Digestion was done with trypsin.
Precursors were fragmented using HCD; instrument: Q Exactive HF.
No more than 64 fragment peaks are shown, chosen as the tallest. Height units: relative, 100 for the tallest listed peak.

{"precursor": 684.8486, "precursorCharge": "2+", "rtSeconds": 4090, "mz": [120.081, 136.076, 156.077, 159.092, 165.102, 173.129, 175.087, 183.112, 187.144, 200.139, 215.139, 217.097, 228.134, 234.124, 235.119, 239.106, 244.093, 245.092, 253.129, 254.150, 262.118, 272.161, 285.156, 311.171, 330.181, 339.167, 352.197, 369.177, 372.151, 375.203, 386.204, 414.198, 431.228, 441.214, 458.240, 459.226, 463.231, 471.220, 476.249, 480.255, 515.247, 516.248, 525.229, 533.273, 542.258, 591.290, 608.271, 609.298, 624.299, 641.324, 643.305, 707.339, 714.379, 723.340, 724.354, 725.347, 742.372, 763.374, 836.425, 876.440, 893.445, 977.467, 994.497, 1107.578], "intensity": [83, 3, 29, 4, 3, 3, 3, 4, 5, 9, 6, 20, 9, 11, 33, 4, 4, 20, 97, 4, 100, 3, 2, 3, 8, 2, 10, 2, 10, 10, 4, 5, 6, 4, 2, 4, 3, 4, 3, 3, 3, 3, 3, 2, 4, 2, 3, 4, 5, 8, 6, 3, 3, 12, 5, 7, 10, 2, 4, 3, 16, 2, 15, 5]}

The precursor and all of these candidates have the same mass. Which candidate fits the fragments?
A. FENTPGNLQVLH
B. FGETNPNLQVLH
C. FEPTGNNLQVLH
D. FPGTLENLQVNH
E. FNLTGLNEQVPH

E, that is, FNLTGLNEQVPH. b and y ion matches: 1 for A, 1 for B, 1 for C, 1 for D and 14 for E.

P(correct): 99%
Labelled peaks:
imm F	120.081
y1	156.077
internal LT-CO	187.144
internal NL-CO	200.139
internal LT	215.139
internal NL	228.134
a2	234.124
y2-H2O	235.119
internal NE	244.093
b2-NH3	245.092
y2	253.129
internal LTG-H2O	254.150
b2	262.118
internal LTG	272.161
internal GLN	285.156
y3	352.197
internal NEQ	372.151
b3	375.203
internal NLTG	386.204
internal GLNE	414.198
b4-H2O	458.240
b4-NH3	459.226
y4-NH3	463.231
internal NEQV	471.220
b4	476.249
y4	480.255
b5-NH3	516.248
b5	533.273
y5-H2O	591.290
y5	609.298
y6	723.340
y7	836.425
y8	893.445
y9-NH3	977.467
y9	994.497
y10	1107.578